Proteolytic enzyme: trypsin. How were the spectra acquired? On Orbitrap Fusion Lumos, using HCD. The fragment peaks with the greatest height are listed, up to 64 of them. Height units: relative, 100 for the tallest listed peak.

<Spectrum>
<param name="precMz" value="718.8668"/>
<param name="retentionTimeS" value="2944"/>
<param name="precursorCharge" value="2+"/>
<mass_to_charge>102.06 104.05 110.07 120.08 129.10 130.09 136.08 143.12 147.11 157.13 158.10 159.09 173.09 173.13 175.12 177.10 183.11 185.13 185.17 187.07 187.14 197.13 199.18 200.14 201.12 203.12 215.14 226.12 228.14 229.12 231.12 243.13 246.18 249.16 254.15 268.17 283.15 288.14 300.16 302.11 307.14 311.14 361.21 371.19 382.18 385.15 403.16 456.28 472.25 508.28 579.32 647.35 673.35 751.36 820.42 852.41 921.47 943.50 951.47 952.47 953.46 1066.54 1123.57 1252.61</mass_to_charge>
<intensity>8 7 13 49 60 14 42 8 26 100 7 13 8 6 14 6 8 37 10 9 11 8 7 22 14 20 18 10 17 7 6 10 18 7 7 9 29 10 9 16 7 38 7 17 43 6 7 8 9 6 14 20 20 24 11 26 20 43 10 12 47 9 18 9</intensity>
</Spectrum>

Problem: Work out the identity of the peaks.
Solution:
147.11  y1
246.18  y2
361.21  y3
508.28  y4
579.32  y5
751.36  y7
852.41  y8
953.46  y9
1066.54  y10
1123.57  y11
1252.61  y12
185.13  b2
371.19  b4
129.10  y1-18
130.09  y1-17
157.13  a2
300.16  internal-IEG
102.06  Imm-E
120.08  Imm-F

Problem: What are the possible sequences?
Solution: AIEGLTTGDAFDVK, 99%

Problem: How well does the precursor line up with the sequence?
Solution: Expected m/z 718.8670; deviation -0.3 ppm.

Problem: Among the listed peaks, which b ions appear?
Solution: b2 and b4.

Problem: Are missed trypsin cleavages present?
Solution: Zero missed sites.

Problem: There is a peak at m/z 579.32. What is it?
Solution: The annotation at m/z 579.32 is y5, which stands for the last 5 residues (AFDVK), charge 1+.